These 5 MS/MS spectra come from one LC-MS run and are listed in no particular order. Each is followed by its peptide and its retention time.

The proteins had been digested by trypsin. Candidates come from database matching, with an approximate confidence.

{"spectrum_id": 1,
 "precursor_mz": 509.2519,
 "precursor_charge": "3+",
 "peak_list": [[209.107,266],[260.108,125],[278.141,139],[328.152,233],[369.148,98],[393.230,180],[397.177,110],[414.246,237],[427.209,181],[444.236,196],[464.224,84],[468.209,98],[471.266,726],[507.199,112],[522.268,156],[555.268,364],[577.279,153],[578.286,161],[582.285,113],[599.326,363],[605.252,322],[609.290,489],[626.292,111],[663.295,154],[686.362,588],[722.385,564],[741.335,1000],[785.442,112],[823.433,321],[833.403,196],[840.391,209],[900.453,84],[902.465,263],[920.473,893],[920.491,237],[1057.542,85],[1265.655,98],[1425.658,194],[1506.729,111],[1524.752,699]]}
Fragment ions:
414.246,y4
471.266,y5
599.326,y6
686.362,y7
785.442,y8
393.230,y8 2+
900.453,y9
209.107,b2
427.209,b4
555.268,b5
278.141,b5 2+
626.292,b6
741.335,b7
840.391,b8
464.224,b9 2+
582.285,y6-NH3
609.290,b6-NH3
Plausible peptides:
1. HAAFQADVSQGPAAR (99%)
Eluted at 22.6 min

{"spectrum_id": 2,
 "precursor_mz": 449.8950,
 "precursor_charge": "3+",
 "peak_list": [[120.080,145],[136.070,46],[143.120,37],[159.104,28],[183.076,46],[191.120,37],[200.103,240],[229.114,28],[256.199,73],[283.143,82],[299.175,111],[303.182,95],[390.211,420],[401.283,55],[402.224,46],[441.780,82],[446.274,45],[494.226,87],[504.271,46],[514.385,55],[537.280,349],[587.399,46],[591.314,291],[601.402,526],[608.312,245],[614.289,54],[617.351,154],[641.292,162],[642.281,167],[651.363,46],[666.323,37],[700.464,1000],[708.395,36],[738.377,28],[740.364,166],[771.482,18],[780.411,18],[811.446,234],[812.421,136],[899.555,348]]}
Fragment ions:
303.182,y3
390.211,y4
537.280,y5
608.312,y6
494.226,b4
641.292,b5
740.364,b6
120.080,imm. F
Plausible peptides:
1. KSDYFVAFSAGR (90%)
Eluted at 37.0 min

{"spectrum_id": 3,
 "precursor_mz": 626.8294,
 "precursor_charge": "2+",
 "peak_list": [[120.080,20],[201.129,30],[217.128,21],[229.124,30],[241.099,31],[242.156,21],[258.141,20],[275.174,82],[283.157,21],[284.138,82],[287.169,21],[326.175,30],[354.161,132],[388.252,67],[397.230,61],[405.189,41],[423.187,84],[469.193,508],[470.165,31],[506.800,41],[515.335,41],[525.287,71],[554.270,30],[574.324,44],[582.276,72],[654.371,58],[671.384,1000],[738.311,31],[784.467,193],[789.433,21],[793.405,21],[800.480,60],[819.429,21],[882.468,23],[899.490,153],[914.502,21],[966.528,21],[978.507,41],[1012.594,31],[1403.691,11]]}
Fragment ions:
275.174,y2
388.252,y3
574.324,y4
671.384,y5
784.467,y6
899.490,y7
1012.594,y8
506.800,y8 2+
354.161,b3
469.193,b4
582.276,b5
978.507,b8
258.141,y2-NH3
654.371,y5-NH3
882.468,y7-NH3
326.175,a3
284.138,int PW
525.287,int PWLQ
Plausible peptides:
1. (-17.03)-QELDLPWLQK (99%)
Eluted at 71.6 min

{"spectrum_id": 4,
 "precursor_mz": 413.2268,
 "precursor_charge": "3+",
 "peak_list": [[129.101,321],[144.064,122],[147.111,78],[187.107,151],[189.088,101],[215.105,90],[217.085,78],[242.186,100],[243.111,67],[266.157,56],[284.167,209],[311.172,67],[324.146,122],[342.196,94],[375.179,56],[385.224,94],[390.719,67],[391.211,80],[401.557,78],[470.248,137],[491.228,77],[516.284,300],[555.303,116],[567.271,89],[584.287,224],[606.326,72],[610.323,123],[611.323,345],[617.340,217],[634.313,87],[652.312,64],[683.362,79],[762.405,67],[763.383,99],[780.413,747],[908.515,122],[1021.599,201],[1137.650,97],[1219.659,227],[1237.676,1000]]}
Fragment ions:
147.111,y1
284.167,y2
470.248,y3
584.287,y4
683.362,y5
342.196,y5 2+
780.413,y6
390.719,y6 2+
908.515,y7
1021.599,y8
217.085,b2
555.303,b5
129.101,y1-H2O
266.157,y2-H2O
567.271,y4-NH3
763.383,y6-NH3
189.088,a2
1237.676,precursor
311.172,int PVN
634.313,int PVNWH
Plausible peptides:
1. DTIKPVNWHK (99%)
Eluted at 20.8 min

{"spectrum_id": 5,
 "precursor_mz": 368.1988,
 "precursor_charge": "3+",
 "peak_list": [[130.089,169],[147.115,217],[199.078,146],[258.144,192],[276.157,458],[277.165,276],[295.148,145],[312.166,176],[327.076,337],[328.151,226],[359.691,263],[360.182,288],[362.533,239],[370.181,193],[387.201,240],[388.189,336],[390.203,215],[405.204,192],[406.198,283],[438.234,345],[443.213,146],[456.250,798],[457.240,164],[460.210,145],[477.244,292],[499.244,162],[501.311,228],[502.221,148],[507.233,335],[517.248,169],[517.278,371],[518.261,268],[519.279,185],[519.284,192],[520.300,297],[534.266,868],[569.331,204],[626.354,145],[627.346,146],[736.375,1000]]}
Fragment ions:
477.244,y4
534.266,y5
456.250,b4
569.331,b5
626.354,b6
438.234,b4-H2O
258.144,int LGS
328.151,int PET
Plausible peptides:
1. KPETLGSNTR (99%)
Eluted at 11.1 min